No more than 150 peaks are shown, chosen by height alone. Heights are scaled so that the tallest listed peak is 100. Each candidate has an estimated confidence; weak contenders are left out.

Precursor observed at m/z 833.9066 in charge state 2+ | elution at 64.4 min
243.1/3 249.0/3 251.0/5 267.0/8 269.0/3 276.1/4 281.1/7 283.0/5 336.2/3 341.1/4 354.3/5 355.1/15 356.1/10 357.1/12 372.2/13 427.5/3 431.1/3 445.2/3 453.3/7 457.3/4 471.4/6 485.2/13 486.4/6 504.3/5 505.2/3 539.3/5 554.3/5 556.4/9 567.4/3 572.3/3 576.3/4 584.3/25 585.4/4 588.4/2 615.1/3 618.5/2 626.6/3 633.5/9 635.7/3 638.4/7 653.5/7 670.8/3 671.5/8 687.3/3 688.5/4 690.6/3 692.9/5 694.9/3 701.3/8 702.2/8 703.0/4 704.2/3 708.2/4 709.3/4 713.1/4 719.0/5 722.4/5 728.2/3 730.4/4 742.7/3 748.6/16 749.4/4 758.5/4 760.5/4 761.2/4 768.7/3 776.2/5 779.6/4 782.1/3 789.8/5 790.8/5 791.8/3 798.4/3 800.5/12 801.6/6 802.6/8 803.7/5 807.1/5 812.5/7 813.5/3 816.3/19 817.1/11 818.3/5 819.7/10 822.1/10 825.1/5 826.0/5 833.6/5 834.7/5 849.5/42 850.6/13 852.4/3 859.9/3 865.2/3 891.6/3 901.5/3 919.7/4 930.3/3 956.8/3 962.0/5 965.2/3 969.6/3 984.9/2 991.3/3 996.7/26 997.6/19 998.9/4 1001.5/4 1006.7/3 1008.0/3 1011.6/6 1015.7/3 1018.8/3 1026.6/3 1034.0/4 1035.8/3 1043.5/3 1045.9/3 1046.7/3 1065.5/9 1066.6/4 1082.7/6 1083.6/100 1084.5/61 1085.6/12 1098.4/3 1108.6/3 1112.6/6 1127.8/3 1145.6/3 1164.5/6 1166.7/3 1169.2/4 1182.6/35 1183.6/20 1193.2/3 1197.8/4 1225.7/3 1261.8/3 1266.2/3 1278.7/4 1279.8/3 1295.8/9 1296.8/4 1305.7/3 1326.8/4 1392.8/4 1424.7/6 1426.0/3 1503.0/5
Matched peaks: 504.3 (y_4); 633.5 (y_5); 748.6 (y_6); 849.5 (y_7); 996.7 (y_8); 1083.6 (y_9); 1182.6 (y_10); 1295.8 (y_11); 1424.7 (y_12); 372.2 (b_3); 485.2 (b_4); 584.3 (b_5); 671.5 (b_6); 1065.5 (y_9-18); 354.3 (b_3-18); 653.5 (b_6-18); 800.5 (b_7-18); 1145.6 (b_10-18); 556.4 (a_5); 585.4 (b_5 isotope); 749.4 (y_6 isotope); 801.6 (b_7-18 isotope); 850.6 (y_7 isotope); 997.6 (y_8 isotope); 1084.5 (y_9 isotope); 1183.6 (y_10 isotope); 1296.8 (y_11 isotope)
Candidate: LEELVSFTDEDIEK
Estimated probability: 99%
PTMs: none; Elemental formula: C73H115N15O29; Calculated monoisotopic mass: 1665.7985 Da; Error: +0.1 ppm; Share of listed intensity explained: 47%; Bonds covered: 9 of 13; Protein match: Ig-like domain (Group 3) (SAMN02745229_03264, A0A1M6C3D4); Precursor neutral mass: 1665.799 Da

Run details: Protein cleavage by trypsin. Spectra were acquired by CID fragmentation. MS2 resolution: low (0.5 m/z tolerance).